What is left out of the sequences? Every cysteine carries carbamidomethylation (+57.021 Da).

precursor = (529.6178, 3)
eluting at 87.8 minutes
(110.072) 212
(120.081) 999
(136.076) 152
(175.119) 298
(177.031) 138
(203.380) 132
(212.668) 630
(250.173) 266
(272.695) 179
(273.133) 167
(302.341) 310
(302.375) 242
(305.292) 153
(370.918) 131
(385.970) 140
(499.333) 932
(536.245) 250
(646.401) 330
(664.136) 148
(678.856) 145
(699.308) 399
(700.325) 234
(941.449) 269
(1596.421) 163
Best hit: (fo)-ELQHYIEFPVKR, 0.40
Precursor neutral mass: 1585.832 Da
Interpreted peaks:
(110.072) 212 = Imm-H
(120.081) 999 = Imm-F
(136.076) 152 = Imm-Y
(175.119) 298 = y1
(177.031) 138 = none
(203.380) 132 = none
(212.668) 630 = none
(250.173) 266 = y4^2
(272.695) 179 = none
(273.133) 167 = none
(302.341) 310 = none
(302.375) 242 = none
(305.292) 153 = none
(370.918) 131 = none
(385.970) 140 = none
(499.333) 932 = y4
(536.245) 250 = b4
(646.401) 330 = y5
(664.136) 148 = none
(678.856) 145 = none
(699.308) 399 = b5
(700.325) 234 = none
(941.449) 269 = b7
(1596.421) 163 = none

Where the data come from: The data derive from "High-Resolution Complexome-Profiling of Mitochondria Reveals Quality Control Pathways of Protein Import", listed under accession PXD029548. Source species: Saccharomyces cerevisiae. Recorded for this sample: material: isolated mitochondria; extract: digitonin-solubilised protein complexes, blue native gel slice; fraction: gel slice 113. The peptides come from proteins digested with trypsin. The data come from Orbitrap Exploris 480.